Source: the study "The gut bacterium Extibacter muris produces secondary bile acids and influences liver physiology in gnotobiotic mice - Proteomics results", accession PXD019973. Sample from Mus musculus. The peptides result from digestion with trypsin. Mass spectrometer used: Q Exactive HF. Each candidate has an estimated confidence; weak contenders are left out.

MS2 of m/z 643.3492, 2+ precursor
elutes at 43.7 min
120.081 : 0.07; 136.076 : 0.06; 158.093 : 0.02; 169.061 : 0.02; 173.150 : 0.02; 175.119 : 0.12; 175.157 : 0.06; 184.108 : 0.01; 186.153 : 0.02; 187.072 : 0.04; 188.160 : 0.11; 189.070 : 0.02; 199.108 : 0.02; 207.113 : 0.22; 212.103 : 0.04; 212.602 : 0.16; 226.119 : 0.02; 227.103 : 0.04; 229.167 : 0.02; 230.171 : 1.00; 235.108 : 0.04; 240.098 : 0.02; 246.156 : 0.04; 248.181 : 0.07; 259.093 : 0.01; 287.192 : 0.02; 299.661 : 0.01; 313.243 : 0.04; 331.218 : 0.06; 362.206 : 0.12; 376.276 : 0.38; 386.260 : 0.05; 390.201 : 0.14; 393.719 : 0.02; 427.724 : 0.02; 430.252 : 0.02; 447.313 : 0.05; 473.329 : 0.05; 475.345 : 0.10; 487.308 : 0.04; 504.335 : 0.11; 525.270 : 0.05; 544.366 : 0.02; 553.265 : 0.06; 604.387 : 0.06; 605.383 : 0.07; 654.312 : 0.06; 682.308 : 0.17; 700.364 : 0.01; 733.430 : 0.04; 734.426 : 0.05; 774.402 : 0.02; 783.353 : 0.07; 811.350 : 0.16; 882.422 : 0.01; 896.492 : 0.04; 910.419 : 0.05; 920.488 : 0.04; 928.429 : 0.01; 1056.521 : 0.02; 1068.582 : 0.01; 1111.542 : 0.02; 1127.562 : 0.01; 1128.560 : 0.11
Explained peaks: {"immonium F": 120.08, "immonium Y": 136.08, "tag ion": 230.17, "a3": 362.21, "y1": 376.28, "b3": 390.20, "a4": 525.27, "b4": 553.27, "y3": 604.39, "a5": 654.31, "b5": 682.31, "y4": 733.43, "a7": 882.42, "y5": 896.49, "b7": 910.42}
Match: IEFYELDK(tmt)
Estimated confidence: 95%
Alternatives: nothing close
Mods: a TMT 6/10/11-plex tag on K8; Calculated mass: 1284.6805 Da; Bonds covered: 4 of 7; Source protein: Phosphomannomutase 2 (Pmm2, Q9Z2M7); Residues: 138-145; Observed mass: 1284.684 Da; Residues the ladder does not order: I1-F3, L6-D7